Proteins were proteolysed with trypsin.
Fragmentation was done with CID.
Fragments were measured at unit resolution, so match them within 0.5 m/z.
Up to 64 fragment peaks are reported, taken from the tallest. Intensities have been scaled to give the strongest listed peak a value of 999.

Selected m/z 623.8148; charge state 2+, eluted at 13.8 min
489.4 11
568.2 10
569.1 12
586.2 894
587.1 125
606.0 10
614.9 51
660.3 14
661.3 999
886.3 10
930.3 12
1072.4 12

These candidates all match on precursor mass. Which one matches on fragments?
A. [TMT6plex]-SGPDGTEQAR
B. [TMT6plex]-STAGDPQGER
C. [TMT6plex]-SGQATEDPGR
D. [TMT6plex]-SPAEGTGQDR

Which one? B, [TMT6plex]-STAGDPQGER.

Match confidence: very high, 99%
Peak identities: y5 (586.2), b5 (661.3), b7 (886.3), b9 (1072.4), p-H2O^2+ (614.9), y5 isotope (587.1)